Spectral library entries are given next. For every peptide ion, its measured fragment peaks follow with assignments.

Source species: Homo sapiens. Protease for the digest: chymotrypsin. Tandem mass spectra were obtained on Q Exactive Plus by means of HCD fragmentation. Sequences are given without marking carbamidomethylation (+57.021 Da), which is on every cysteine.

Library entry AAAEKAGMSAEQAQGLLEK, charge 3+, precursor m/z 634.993
101.071	31	imm(Q)
102.055	42	imm(E)
104.053	20	imm(M)
110.071	16	?
115.087	85	a2
120.081	12	?
129.066	14	internal AG
129.102	86	y1-H2O
130.086	15	y1-NH3
131.082	10	internal SA-CO
136.076	14	?
143.081	92	b2
147.076	10	?
147.113	30	y1
155.082	7	?
159.077	14	internal SA
166.086	8	?
169.097	12	?
171.113	8	internal GL
173.092	12	internal AE-CO
179.048	38	?
182.081	14	?
183.077	6	internal AE-H2O
200.102	13	internal QA
200.139	10	internal KA
201.087	23	internal AE
201.123	11	?
210.025	16	?
214.119	20	b3
229.154	10	?
240.098	20	internal EQ-H2O
240.134	15	?
243.133	10	internal LE
257.125	6	internal AQG
258.109	15	internal EQ
258.145	25	y2-H2O
276.155	31	y2
299.172	7	internal QGL
310.090	19	?
311.135	13	internal AEQ-H2O
315.167	8	a4
329.145	6	internal AEQ
343.161	12	b4
368.156	6	?
370.208	6	internal AQGL
388.203	7	internal KAGM
389.240	42	y3
400.187	7	?
425.731	26	?
434.749	21	y8-H2O^2
435.709	6	b10-H2O^2
471.260	9	b5
475.235	6	?
481.238	6	?
502.322	10	y4
509.237	13	b11^2
521.260	7	?
542.293	13	b6
543.776	9	?
546.269	10	?
559.345	71	y5
560.356	14	?
588.275	9	?
591.174	6	?
599.320	10	b7
608.784	8	b13^2
617.186	9	?
626.356	11	?
649.888	7	?
657.297	7	?
669.399	10	y6-H2O
670.379	32	y6-NH3
675.314	23	?
687.405	47	y6
713.396	14	?
723.392	10	?
730.354	18	b8
746.349	12	?
758.441	100	y7
780.896	7	?
799.377	15	b9-H2O
804.357	8	?
817.385	21	b9
837.412	7	?
850.457	10	?
869.476	34	y8-NH3
872.433	8	y17-NH3^2
875.392	15	?
880.938	15	y17^2
886.499	38	y8
888.416	27	?
980.501	10	?
997.516	9	?
1003.451	12	?
1015.544	25	y9
1016.533	10	?
1017.467	21	b11
1041.514	10	?
1086.582	9	y10
1173.591	6	?
Estimated confidence: 99%

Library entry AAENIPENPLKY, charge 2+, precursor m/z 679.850
101.071	3	?
102.055	4	imm(E)
110.071	18	?
115.087	7	a2
120.081	6	?
129.102	20	?
136.076	6	imm(Y)
143.081	10	b2
156.076	4	?
166.086	3	?
169.133	5	?
171.113	3	?
182.081	6	y1
183.149	3	?
185.092	2	?
187.144	10	?
197.128	7	?
200.103	3	?
200.139	4	?
201.087	2	?
201.123	4	?
210.025	4	?
211.144	3	?
213.087	4	?
215.139	3	?
219.113	3	?
226.082	3	?
226.118	2	?
231.123	2	?
240.135	2	?
244.093	10	?
245.185	6	?
253.093	30	?
263.139	4	?
272.124	4	b3
296.168	2	?
302.150	5	?
310.176	7	y2
310.212	3	?
311.215	3	?
312.154	5	?
315.130	3	?
339.238	6	?
341.145	9	?
348.155	3	?
350.109	15	?
368.119	41	?
385.147	3	?
386.167	9	b4
411.161	2	?
421.216	4	?
427.180	5	?
431.191	3	?
435.332	3	?
448.111	2	?
449.210	7	?
453.342	16	?
454.231	7	?
465.134	20	?
471.256	5	a5
473.730	2	?
482.226	6	b5-NH3
482.740	7	?
483.146	100	?
483.215	3	?
491.244	3	?
491.745	9	?
493.168	7	?
493.289	4	?
498.300	2	?
499.250	6	b5
520.316	7	y4
523.288	3	?
530.265	3	?
537.188	3	?
551.280	6	?
562.186	4	?
563.176	3	?
564.240	4	?
580.198	37	?
634.350	4	y5
651.273	13	?
661.256	5	?
751.421	3	?
751.928	3	?
760.426	2	?
830.108	3	?
854.478	2	?
858.991	3	?
860.449	36	y7
906.492	7	?
964.457	3	?
973.524	3	y8
981.476	3	?
982.486	4	?
999.485	2	?
1000.484	2	?
1087.570	2	y9
1095.553	3	?
1113.572	3	?
Estimated confidence: 99%

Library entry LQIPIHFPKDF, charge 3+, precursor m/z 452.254
101.071	10	imm(Q)
103.054	5	?
104.053	9	?
110.071	53	imm(H)
120.081	96	imm(F)
129.066	15	?
129.102	42	?
131.118	68	?
132.102	18	?
133.086	9	?
134.993	14	?
136.076	16	?
136.988	7	?
143.117	11	?
152.107	5	?
155.082	8	?
166.086	39	y1
169.134	9	?
174.056	6	?
177.112	6	?
178.053	6	?
182.081	5	?
183.075	5	?
183.149	59	internal IP-CO
187.144	5	?
190.052	12	?
196.143	17	?
197.128	44	?
199.108	5	?
201.087	5	?
208.097	14	?
210.025	14	?
211.144	34	internal IP
214.155	67	a2
215.138	7	?
216.097	7	?
224.139	6	b2-H2O
225.123	31	b2-NH3
226.154	32	internal PK
228.171	5	?
235.106	8	?
242.149	100	b2
243.132	11	?
251.151	7	internal IH
257.139	5	internal HF-CO
263.100	8	y2-H2O
263.141	14	?
279.141	16	?
280.129	10	?
281.111	25	y2
285.133	23	internal HF
313.158	6	?
321.093	9	?
335.185	6	?
339.201	7	internal QIP
341.182	15	internal PKD
348.203	25	internal PIH
355.235	6	b3
358.213	10	?
360.713	12	?
373.223	7	internal FPK
388.187	5	?
393.212	7	?
395.697	36	y6^2
398.215	7	internal IHF
409.206	17	y3
418.225	32	?
426.213	23	?
427.232	20	?
457.231	8	?
461.286	5	internal IPIH
467.276	9	?
474.767	12	?
483.771	7	?
488.249	8	y4-H2O
491.760	13	y8-H2O^2
495.271	34	internal PIHF
500.764	63	y8^2
506.261	73	y4
530.286	12	?
539.288	6	?
544.325	7	?
557.308	19	y9^2
558.299	11	?
569.472	7	?
572.317	16	?
573.312	12	?
580.356	5	?
608.356	6	?
612.330	7	y10-H2O^2
612.826	23	y10-NH3^2
653.329	40	y5
704.397	5	?
719.380	11	?
720.412	8	?
790.389	30	y6
835.436	10	?
853.441	8	?
903.465	10	y7
1000.522	39	y8
Estimated confidence: 99%